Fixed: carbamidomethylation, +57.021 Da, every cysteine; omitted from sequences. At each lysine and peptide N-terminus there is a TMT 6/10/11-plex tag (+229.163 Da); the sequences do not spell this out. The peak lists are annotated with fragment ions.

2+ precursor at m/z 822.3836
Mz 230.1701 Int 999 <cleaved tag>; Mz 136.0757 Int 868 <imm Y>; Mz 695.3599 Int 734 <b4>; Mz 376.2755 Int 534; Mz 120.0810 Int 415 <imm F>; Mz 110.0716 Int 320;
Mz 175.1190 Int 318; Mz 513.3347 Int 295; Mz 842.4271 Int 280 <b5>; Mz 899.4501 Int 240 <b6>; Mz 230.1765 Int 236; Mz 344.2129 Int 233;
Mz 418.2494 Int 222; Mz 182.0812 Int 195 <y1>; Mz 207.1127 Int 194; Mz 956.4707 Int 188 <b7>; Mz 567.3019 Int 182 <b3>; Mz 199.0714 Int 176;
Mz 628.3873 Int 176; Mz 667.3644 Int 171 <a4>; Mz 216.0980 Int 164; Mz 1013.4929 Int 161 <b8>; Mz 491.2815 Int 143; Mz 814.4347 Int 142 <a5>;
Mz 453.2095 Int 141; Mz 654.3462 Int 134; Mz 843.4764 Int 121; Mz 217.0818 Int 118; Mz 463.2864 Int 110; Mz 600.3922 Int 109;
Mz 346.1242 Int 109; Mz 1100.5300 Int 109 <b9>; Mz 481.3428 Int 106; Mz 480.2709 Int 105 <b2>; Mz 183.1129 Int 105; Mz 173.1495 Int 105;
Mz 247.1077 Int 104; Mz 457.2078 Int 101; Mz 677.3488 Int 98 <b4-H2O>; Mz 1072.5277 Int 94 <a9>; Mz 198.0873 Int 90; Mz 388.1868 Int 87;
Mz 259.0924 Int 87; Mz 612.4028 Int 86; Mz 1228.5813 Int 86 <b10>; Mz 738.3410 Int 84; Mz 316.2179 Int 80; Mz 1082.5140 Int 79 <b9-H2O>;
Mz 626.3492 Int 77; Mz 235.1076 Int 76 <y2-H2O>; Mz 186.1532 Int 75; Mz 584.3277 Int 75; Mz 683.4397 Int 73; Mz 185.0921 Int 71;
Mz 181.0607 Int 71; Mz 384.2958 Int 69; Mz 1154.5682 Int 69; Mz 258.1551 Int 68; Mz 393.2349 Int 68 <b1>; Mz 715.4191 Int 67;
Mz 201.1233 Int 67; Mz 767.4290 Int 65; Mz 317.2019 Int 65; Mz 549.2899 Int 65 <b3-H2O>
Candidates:
1. YSSQFGGGSQYAY, 99%
Elemental formula: C72[13C]4H103N16[15N]O24
Bonds covered: 11 of 12
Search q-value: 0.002
Neutral mass: 1642.753 Da
Residues the ladder does not order: Y11-A12

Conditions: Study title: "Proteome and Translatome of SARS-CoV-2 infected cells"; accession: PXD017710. Sampled organism(s): Homo sapiens. Methanol/chloroform precipitation, urea lysis, LysC/trypsin digestion, C18 SepPak desalting, TMT labelling, pooling, high-pH reversed-phase fractionation (8 fractions); Q Exactive HF. Recorded for this sample: run type: fraction series; material: cells; fraction: 2. Proteolysis was carried out with trypsin. The fragmentation method was HCD, and the measurements were made on Q Exactive HF.